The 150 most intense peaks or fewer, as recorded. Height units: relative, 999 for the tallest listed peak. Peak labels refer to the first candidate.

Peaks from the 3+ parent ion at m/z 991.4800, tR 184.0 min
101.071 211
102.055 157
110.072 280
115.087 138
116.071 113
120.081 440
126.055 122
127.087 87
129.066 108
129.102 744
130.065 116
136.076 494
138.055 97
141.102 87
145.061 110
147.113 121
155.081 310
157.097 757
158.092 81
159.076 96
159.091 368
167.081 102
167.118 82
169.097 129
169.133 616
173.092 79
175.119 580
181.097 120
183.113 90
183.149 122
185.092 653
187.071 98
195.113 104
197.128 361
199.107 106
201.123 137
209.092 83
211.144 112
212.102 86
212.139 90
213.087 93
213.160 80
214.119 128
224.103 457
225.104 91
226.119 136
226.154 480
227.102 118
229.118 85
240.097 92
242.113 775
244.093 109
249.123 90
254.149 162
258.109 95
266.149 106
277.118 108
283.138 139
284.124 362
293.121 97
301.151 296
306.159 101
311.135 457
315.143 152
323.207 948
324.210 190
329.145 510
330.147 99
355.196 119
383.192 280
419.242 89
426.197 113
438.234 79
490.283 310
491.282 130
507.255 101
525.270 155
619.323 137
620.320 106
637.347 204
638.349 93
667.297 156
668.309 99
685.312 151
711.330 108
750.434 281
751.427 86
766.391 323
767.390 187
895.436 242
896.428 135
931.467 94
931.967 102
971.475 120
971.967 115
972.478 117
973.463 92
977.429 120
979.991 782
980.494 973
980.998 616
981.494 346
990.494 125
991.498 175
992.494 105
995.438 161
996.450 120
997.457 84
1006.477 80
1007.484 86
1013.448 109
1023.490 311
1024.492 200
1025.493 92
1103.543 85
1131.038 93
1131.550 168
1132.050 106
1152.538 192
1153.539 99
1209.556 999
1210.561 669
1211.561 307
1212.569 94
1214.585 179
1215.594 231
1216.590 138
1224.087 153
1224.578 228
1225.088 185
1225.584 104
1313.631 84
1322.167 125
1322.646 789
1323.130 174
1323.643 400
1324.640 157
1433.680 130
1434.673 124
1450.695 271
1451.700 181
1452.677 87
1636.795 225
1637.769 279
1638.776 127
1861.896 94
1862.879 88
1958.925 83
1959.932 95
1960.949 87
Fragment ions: 101.071: imm(Q); 102.055: imm(E); 120.081: imm(F); 127.087: internal PG-CO; 145.061: internal GS; 155.081: internal PG; 157.097: a2; 158.092: y1-NH3; 159.076: internal GT; 159.091: imm(W); 167.081: b2-H2O; 167.118: internal PP-CO; 169.133: internal PV-CO; 175.119: y1; 185.092: b2; 187.071: internal GE; 195.113: internal PP; 197.128: internal PV; 214.119: a3; 224.103: b3-H2O; 225.104: b3-H2O iso1; 226.154: internal PK; 240.097: internal EQ-H2O; 242.113: b3; 244.093: internal GEG; 249.123: internal EF-CO; 254.149: internal PVG; 258.109: internal EQ; 277.118: internal EF; 301.151: a4; 306.159: y2; 311.135: b4-H2O; 315.143: internal WQ; 323.207: internal PPK; 324.210: internal PPK iso1; 329.145: b4; 330.147: b4 iso1; 383.192: internal PVGE; 419.242: y3; 426.197: b5; 438.234: internal PGSPV; 490.283: y4; 491.282: y4 iso1; 507.255: b6-H2O; 525.270: b6; 619.323: y5; 637.347: internal PPKWQ; 638.349: internal PPKWQ iso1; 711.330: b8; 750.434: internal PPKWQI; 766.391: y6; 767.390: y6 iso1; 895.436: y7; 931.467: y15^2; 931.967: y15^2 iso1; 971.475: y16-NH3^2; 979.991: y16^2; 980.494: y16^2 iso1; 980.998: y16^2 iso2; 981.494: y16^2 iso3; 995.438: b12-H2O; 996.450: b12-H2O iso1; 997.457: b12-H2O iso2; 1006.477: y8-NH3; 1007.484: y8-NH3 iso1; 1013.448: b12; 1023.490: y8; 1024.492: y8 iso1; 1025.493: y8 iso2; 1152.538: y9; 1153.539: y9 iso1; 1209.556: y10; 1210.561: y10 iso1; 1211.561: y10 iso2; 1212.569: y10 iso3; 1224.087: y22^2; 1313.631: y24-NH3^2; 1322.646: y11; 1323.643: y11 iso1; 1324.640: y11 iso2; 1433.680: y12-NH3; 1434.673: y12-NH3 iso1; 1450.695: y12; 1451.700: y12 iso1; 1636.795: y13
Sequence: SPGSPVGEGTGSPPKWQIGEQEFEALMR via the M+1 peak (good)
Modifications: none
Formula: C130H199N35O43S
Theoretical neutral mass: 2970.4182 Da
Backbone bonds with an ion: 21 of 27
Source protein: Alpha-adducin (ADD1, P35611)
Protein positions: 355-382
Order not fixed by the main ion series: S1-P2, G7-E8, G9-S12, P14-K15

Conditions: The sample under study is from Homo sapiens. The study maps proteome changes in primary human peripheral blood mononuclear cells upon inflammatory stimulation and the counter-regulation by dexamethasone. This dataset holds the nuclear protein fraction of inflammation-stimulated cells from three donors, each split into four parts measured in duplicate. Sample conditions: material: peripheral blood mononuclear cells; treatment: inflammatory stimulation; extract: nuclear proteins; method: Q Exactive LC-MS/MS. The peptides come from proteins digested with trypsin. Frag. method: HCD.